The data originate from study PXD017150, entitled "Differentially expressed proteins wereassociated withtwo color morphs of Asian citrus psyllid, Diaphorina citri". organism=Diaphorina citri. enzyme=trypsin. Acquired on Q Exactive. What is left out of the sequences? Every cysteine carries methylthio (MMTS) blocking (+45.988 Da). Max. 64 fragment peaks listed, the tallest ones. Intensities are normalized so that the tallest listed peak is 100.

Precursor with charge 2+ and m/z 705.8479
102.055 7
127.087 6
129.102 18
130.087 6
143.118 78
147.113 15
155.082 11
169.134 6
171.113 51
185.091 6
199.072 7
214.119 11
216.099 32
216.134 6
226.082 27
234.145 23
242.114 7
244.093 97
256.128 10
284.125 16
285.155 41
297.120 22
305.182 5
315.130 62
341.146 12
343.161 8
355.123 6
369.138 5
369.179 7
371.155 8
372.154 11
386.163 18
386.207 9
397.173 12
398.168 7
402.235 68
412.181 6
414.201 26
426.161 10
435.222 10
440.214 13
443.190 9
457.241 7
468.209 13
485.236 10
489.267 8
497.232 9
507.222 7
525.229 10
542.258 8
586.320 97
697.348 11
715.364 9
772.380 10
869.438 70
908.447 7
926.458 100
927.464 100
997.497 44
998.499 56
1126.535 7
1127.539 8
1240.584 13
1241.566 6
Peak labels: {"y1 +K": 147.113, "y2 +S": 234.145, "y3 +A": 305.182, "y4 +P": 402.235, "y5 +S": 489.267, "y6 +P": 586.320, "y7 +E": 715.364, "y8 +G": 772.380, "y9 +P": 869.438, "y9++": 435.222, "y10 +G": 926.458, "y11 +A": 997.497, "y12 +E": 1126.535, "y13 +N": 1240.584, "b2 +AV": 171.113, "b3 +N": 285.155, "b4 +E": 414.201, "b5 +A": 485.236, "b6 +G": 542.258, "y1-H2O": 129.102, "y1-NH3": 130.087, "y2-H2O": 216.134, "y7-H2O": 697.348, "y10-H2O": 908.447, "b4-NH3": 397.173, "b5-NH3": 468.209, "b6-NH3": 525.229, "a2": 143.118, "a4": 386.207, "a5": 457.241, "int(GP-CO)": 127.087, "int(GP)": 155.082, "int(PS)": 185.091, "int(VN)": 214.119, "int(NE-CO)": 216.099, "int(NE-H2O)": 226.082, "int(NE)": 244.093, "int(SPA)": 256.128, "int(PGE)": 284.125, "int(NEA-H2O)": 297.120, "int(NEA)": 315.130, "int(GPGE)": 341.146, "int(VNE)": 343.161, "int(GEPS)": 371.155, "int(NEAG)": 372.154, "int(PSPAS)": 440.214, "imm(E)": 102.055, "y10 isotope": 927.464, "y12 isotope": 1127.539}
Peptide call: AVNEAGPGEPSPASK, probability 0.99
Mods: none
Precursor error: +1.8 ppm
Matched intensity: 88%
Bond coverage: 13 of 14
Protein: LOW QUALITY PROTEIN: twitchin-like (LOC103512392, A0A3Q0IZK0)
Organism: Diaphorina citri
Measured neutral mass: 1409.681 Da